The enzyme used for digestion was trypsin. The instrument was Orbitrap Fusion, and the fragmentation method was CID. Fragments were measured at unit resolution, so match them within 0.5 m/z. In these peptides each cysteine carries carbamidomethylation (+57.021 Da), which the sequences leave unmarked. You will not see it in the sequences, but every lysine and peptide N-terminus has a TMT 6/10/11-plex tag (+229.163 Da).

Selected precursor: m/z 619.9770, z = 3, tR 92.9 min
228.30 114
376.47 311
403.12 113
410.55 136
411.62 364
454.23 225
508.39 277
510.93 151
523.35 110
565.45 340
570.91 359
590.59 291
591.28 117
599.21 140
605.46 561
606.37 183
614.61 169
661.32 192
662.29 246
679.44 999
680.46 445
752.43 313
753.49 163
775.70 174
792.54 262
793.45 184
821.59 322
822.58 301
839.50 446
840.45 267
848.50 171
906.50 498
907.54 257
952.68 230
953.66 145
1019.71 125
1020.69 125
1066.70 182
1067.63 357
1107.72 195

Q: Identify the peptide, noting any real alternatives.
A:
1. FNNFSLNLNTNHGH [99%]

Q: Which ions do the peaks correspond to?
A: 565.45 (y5), 590.59 (b8^2+), 605.46 (b3), 606.37 (b3 M+1), 661.32 (y6-H2O), 662.29 (y6-NH3), 679.44 (y6), 680.46 (y6 M+1), 752.43 (b4), 753.49 (b4 M+1), 792.54 (y7), 821.59 (b5-H2O), 839.50 (b5), 840.45 (b5 M+1), 906.50 (y8), 907.54 (y8 M+1), 952.68 (b6), 953.66 (b6 M+1), 1019.71 (y9), 1066.70 (b7)

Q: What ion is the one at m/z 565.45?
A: It is y5 at m/z 565.45: the last 5 residues (TNHGH), charge 1+.

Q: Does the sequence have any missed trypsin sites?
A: No.

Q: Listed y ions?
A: y5, y6, y7, y8 and y9.